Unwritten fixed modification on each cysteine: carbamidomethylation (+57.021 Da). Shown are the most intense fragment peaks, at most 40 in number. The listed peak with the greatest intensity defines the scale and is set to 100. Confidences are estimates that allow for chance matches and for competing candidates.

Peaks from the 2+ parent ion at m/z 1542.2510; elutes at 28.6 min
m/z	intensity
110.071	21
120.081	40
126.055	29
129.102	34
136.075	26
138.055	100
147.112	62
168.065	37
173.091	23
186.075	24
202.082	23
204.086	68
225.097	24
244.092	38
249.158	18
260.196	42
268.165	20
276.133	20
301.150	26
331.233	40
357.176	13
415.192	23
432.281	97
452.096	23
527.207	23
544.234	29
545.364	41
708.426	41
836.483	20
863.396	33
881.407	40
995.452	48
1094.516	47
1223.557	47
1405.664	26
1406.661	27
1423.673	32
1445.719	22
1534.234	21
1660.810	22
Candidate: NSVNELSHNVESISQSSSSNFQYITALK [confident]
Modifications: none | Formula: C131H207N37O49 | Calculated mass: 3082.4843 Da | Precursor error: +1.0 ppm | Bond coverage: 18 of 27 | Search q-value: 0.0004 | Observed mass: 3082.487 Da
Interpreted peaks:
110.071	21	immonium H
120.081	40	immonium F
126.055	29	unknown
129.102	34	y1-H2O
136.075	26	immonium Y
138.055	100	unknown
147.112	62	y1
168.065	37	unknown
173.091	23	internal TA
186.075	24	unknown
202.082	23	b2
204.086	68	unknown
225.097	24	internal SH
244.092	38	internal NE
249.158	18	unknown
260.196	42	y2
268.165	20	unknown
276.133	20	internal FQ
301.150	26	b3
331.233	40	y3
357.176	13	internal NEL
415.192	23	b4
432.281	97	y4
452.096	23	unknown
527.207	23	b5-NH3
544.234	29	b5
545.364	41	y5
708.426	41	y6
836.483	20	y7
863.396	33	b16++
881.407	40	b8
995.452	48	b9
1094.516	47	b10
1223.557	47	b11
1405.664	26	b13-H2O
1406.661	27	b13-NH3
1423.673	32	b13
1445.719	22	y13
1534.234	21	unknown
1660.810	22	y15

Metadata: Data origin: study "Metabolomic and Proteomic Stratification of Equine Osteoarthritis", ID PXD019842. Species: Equus caballus. Sample details: material: synovial fluid; extract: ProteoMiner depleted. The proteins were cleaved with trypsin. The spectra were recorded on Q Exactive.